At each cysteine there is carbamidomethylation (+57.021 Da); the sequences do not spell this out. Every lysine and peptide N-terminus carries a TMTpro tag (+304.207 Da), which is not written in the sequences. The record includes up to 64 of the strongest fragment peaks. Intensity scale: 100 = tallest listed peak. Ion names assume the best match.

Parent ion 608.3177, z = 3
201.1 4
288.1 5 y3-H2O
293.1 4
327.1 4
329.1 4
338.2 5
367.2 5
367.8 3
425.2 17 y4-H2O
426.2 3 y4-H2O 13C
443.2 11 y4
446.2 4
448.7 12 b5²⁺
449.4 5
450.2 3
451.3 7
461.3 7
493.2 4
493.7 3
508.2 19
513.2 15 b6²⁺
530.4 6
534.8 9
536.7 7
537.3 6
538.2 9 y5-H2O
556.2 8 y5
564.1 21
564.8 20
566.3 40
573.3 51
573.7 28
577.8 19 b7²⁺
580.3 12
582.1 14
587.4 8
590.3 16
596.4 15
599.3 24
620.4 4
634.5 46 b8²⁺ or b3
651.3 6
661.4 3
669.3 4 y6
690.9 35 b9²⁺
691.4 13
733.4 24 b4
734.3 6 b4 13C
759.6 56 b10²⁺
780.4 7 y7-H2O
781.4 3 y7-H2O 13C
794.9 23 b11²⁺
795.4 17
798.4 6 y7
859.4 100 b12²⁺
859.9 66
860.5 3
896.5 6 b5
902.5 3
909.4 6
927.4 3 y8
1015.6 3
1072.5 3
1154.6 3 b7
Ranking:
1. TVEVYEEILHAES, probability 0.99
Calculated mass: 1821.9321 Da
Error: -0.5 ppm
Share of listed intensity explained: 46%
Cleavages seen: 9 of 12
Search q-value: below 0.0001
Source protein: D-inositol 3-phosphate glycosyltransferase (KY5_7367, A0A291QLR5)
Residues: 392-404
Protein's organism: Streptomyces formicae
Precursor neutral mass: 1821.931 Da
Residues the ladder does not order: T1-V4

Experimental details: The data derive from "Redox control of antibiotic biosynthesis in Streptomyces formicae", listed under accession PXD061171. Biological source: Streptomyces formicae. The proteins had been digested by trypsin. The peptide ions were fragmented by CID; the mass spectrometer was Orbitrap Eclipse. Fragments were measured at unit resolution, so match them within 0.5 m/z.